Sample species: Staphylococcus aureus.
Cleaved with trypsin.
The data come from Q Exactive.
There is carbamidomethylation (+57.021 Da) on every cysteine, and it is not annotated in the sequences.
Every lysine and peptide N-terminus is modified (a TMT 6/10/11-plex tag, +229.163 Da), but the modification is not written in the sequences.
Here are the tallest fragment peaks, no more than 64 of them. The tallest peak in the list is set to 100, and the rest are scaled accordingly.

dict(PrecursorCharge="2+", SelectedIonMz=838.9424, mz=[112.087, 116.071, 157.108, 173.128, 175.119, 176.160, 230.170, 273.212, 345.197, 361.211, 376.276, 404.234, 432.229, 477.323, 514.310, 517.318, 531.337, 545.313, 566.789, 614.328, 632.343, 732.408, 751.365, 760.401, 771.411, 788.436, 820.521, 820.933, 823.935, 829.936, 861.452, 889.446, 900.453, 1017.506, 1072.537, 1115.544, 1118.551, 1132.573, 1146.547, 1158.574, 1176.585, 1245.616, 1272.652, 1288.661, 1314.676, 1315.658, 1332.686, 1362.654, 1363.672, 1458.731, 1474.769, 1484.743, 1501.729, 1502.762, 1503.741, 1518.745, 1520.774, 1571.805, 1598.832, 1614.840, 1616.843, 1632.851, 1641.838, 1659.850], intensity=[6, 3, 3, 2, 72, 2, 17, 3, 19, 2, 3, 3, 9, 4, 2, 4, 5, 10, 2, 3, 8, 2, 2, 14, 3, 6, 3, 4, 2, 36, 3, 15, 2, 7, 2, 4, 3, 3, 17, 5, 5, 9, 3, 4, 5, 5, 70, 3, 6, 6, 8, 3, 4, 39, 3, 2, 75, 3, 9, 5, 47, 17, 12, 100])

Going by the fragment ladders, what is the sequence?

The precursor has m/z 838.9424 and charge 2+, which gives a neutral mass of 1675.870 Da.

Take water plus a proton (19.018) as the start and read the y series from the C-terminus:
y1 175.119: +156.101 = R
y(n) 531.337: +356.218 = residues not identified by this step
y(n) 788.436: +257.099 = possibly A + W, or C(+57.02) + P, or E + Q
y(n) 1132.573: +344.137 = residues not identified by this step
y(n) 1332.686: +200.113 = possibly L/I + S, or T + V
Gap between the last y ion and the whole peptide (MH+): 344.19 = D with the terminal +229.16

b series, read from the N-terminus, beginning at a proton (1.007):
b1 345.197: +344.190 = D with the terminal +229.16
b2 432.229: +87.032 = S
b3 545.313: +113.084 = L/I
b4 632.343: +87.030 = S
b5 760.401: +128.058 = Q
b6 889.446: +129.045 = E
b7 1017.506: +128.060 = Q
b8 1146.547: +129.041 = E
b9 1245.616: +99.069 = V
b11 1502.762: +257.146 = possibly R + T
Remaining mass between the last b ion and MH+ - H2O: 156.10 = R

Partial sequence: DSLSQEQEV<gap 257.146>R. Mass does not tell L from I, so L stands for either.

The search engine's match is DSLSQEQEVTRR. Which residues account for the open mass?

The gap of 257.146 is TR, calculated 257.149.
The peptide's calculated mass is 1675.869 Da.

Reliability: 99%
Identified fragments: 175.12 is y1, 531.34 is y4, 788.44 is y6, 1132.57 is y9, 566.79 is y9(2+), 1332.69 is y11, 345.20 is b1, 432.23 is b2, 545.31 is b3, 632.34 is b4, 760.40 is b5, 889.45 is b6, 1017.51 is b7, 1146.55 is b8, 1245.62 is b9, 1502.76 is b11, 157.11 is y1-H2O, 514.31 is y4-NH3, 771.41 is y6-NH3, 900.45 is y7-NH3, 1115.54 is y9-NH3, 1314.68 is y11-H2O, 1315.66 is y11-NH3, 1484.74 is b11-H2O, 404.23 is a2, 517.32 is a3, 732.41 is a5, 861.45 is a6, 1118.55 is a8, 1474.77 is a11, 829.94 is prec-H2O(2+), 112.09 is imm(R-NH3), 230.17 is tag ion